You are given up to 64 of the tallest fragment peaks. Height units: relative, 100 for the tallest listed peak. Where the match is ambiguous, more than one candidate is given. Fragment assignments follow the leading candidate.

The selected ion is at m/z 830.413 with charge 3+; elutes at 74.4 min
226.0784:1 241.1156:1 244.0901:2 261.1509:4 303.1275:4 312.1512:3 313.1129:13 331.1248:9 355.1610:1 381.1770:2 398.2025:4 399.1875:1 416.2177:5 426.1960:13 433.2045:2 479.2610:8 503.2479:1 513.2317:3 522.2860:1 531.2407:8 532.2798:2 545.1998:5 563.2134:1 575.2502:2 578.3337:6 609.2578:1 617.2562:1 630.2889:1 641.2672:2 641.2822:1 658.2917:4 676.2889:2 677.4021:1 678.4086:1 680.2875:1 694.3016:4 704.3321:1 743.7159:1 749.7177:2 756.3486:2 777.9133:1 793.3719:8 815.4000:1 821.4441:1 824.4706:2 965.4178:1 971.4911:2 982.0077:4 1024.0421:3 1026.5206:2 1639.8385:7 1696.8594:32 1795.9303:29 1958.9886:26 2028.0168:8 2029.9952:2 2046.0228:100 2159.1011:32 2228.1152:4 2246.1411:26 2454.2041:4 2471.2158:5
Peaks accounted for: y4 479.2610, y5 +V 578.3337, y6 +V 677.4021, y7 +F 824.4706, y14 1639.8385, y15 +G 1696.8594, y16 +V 1795.9303, y17 +Y 1958.9886, y18 +S 2046.0228, y19 +I 2159.1011, y20 +S 2246.1411, b3 +DGA 244.0901, b4 +S 331.1248, b6 +IS 531.2407, b7 +Y 694.3016, b8 +V 793.3719, y17-NH3++ 971.4911, y18-H2O 2028.0168, y20-H2O 2228.1152, b3-H2O 226.0784, b4-H2O 313.1129, b5-H2O 426.1960, b6-H2O 513.2317, b7-H2O 676.2889, a6 503.2479
Possible sequences: {"DGASISYVGSDENIKEFVVFANK": 0.99}
Modified residues: none
Theoretical neutral mass: 2488.2122 Da
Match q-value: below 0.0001
From protein: DUF4252 domain-containing protein (SAMN05444388_10378, A0A1M5KH81)
Taxon: Flavobacterium johnsoniae
Measured neutral mass: 2488.217 Da

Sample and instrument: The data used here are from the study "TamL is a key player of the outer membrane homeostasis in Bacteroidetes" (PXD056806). The specimen is from Flavobacterium johnsoniae. Sample conditions: medium: CYE medium. Digestion enzyme: trypsin. The mass spectrometer was timsTOF Pro.